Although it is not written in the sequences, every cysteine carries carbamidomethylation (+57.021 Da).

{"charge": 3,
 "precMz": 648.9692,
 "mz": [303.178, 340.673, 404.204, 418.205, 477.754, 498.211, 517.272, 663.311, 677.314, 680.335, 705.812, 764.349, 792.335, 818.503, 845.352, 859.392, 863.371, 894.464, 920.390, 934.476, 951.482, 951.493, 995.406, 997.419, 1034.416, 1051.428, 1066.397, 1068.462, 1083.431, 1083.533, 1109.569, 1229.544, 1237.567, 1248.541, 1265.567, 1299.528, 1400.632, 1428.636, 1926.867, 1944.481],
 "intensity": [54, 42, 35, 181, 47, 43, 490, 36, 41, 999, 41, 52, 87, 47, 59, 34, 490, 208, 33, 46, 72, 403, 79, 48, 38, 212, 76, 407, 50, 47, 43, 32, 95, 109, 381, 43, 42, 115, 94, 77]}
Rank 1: TYEHFNAMGK[hydroxyisobutyryl]YVDQR - fairly high
Modifications: hydroxyisobutyrylation on K10
Calculated mass: 1943.8836 Da
Cleavages seen: 8 of 14
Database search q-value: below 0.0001
From protein: NADPH--cytochrome P450 reductase (Por, P37040)
Organism: Mus musculus
Order not fixed by the main ion series: T1-N6, Q14-R15
Ions assigned: 303.178 [y2]; 340.673 [y5^2+]; 418.205 [y3]; 517.272 [y4]; 663.311 [y5-NH3]; 680.335 [y5]; 705.812 [b11-H2O^2+]; 764.349 [b12^2+]; 792.335 [b6]; 845.352 [b7-H2O]; 863.371 [b7]; 894.464 [y6]; 934.476 [y7-NH3]; 951.493 [y7]; 1034.416 [b9-NH3]; 1051.428 [b9]; 1237.567 [a10]; 1248.541 [b10-NH3]; 1265.567 [b10]; 1400.632 [a11]; 1428.636 [b11]

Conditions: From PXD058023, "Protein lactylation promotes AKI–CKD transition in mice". The origin of the sample is Mus musculus. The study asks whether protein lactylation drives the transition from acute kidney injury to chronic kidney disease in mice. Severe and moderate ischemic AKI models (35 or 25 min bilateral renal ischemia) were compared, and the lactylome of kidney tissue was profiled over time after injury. Recorded for this sample: material: kidney. The peptides come from proteins digested with trypsin. Spectrometer: timsTOF Pro. These are deconvoluted peaks, so an ion of higher charge, the precursor included, can appear at its 1+ m/z.